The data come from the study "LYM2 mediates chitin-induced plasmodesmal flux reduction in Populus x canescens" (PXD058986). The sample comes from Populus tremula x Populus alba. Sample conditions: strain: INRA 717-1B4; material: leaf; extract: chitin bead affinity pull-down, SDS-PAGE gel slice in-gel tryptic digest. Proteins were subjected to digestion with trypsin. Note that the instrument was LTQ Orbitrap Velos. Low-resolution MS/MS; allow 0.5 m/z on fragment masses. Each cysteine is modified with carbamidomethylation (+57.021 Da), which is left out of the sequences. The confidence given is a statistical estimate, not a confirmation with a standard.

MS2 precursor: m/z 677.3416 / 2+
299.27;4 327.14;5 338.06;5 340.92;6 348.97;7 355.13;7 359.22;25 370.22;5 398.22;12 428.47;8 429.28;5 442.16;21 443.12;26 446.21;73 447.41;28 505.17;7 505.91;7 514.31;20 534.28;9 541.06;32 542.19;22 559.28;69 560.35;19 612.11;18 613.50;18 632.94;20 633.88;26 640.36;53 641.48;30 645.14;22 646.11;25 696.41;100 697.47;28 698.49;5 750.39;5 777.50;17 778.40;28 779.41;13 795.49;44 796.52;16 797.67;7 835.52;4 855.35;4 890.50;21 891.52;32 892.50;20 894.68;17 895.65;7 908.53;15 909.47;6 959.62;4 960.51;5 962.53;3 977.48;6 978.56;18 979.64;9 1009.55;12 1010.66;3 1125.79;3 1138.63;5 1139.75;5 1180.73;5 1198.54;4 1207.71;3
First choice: QSEDVVHLSPSR 99%
Modifications: none | Formula: C56H92N18O21 | Explained intensity: 67% | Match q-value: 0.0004 | Measured neutral mass: 1352.669 Da | Stretches of unproven order: H7-L8, P10-R12
Peaks accounted for:
- 696.41: y6
- 446.21: y4
- 559.28: b5 or y5
- 640.36: b6-H2O
- 795.49: y7
- 891.52: b8-NH3
- 778.40: b7-NH3
- 447.41: y4 isotope
- 697.47: y6 isotope
- 443.12: b4-NH3
- 359.22: y3
- 890.50: b8-H2O
- 442.16: b4-H2O
- 892.50: b8-NH3 isotope
- 613.50: y11 2+
- 978.56: b9-NH3
- 777.50: y7-H2O
- 894.68: y8
- 796.52: y7 isotope
- 908.53: b8
- 779.41: b7-NH3 isotope
- 1009.55: y9
- 398.22: y7 2+ or b7 2+
- 979.64: b9-NH3 isotope
- 895.65: y8 isotope
- 909.47: b8 isotope
- 977.48: b9-H2O
- 327.14: b3-H2O
- 1138.63: y10
- 1207.71: y11-H2O
- 1010.66: y9 isotope